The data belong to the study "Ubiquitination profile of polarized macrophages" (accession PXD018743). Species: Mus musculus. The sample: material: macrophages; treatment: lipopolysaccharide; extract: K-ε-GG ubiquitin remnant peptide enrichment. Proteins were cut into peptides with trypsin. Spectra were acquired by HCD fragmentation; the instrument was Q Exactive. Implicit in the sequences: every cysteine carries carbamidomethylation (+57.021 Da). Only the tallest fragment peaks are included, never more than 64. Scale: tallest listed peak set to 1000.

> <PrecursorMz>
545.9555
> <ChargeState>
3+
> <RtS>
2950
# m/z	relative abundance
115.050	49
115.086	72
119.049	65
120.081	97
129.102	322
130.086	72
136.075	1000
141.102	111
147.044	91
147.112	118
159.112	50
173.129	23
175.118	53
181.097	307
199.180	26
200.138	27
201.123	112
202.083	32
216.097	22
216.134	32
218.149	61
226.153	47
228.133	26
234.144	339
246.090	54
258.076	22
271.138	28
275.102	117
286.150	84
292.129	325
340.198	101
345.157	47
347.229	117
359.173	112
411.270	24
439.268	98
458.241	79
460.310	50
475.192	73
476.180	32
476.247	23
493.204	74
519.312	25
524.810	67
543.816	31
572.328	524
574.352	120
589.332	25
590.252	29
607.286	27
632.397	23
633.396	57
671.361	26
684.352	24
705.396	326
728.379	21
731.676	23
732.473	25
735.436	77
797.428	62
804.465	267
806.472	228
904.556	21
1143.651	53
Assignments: 147.112 y1 +K, 234.144 y2 +S, 347.229 y3 +I, 460.310 y4 +L, 574.352 y5 +N, 705.396 y6 +M, 804.465 y7 +V, 1143.651 y9 +PK[GG], 572.328 y9²⁺, 292.129 b2 +YQ, 493.204 b4 +SN, 590.252 b5 +P, 129.102 y1-H2O, 130.086 y1-NH3, 216.134 y2-H2O, 728.379 y12-NH3²⁺, 275.102 b2-NH3, 475.192 b4-H2O, 476.180 b4-NH3, 173.129 internal IS-CO, 200.138 internal NL-CO, 201.123 internal IS, 202.083 internal SN, 216.097 internal QS, 228.133 internal NL, 246.090 internal MN, 340.198 internal PK[GG], 345.157 internal VMN, 359.173 internal MNL, 439.268 internal PK[GG]V, 458.241 internal VMNL, 684.352 internal PK[GG]VMN, 797.428 internal PK[GG]VMNL, 136.075 imm. Y
Possible peptides:
  YQSNPK[GG]VMNLISK (99%)
Mods: a diglycine remnant of ubiquitin on K6; Molecular formula: C71H118N20O22S; Error: -0.2 ppm; Intensity explained: 72%; Backbone bonds with an ion: 10 of 12; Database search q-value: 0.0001; Taxon: Mus musculus; Order taken from the database: Y1-Q2, S3-N4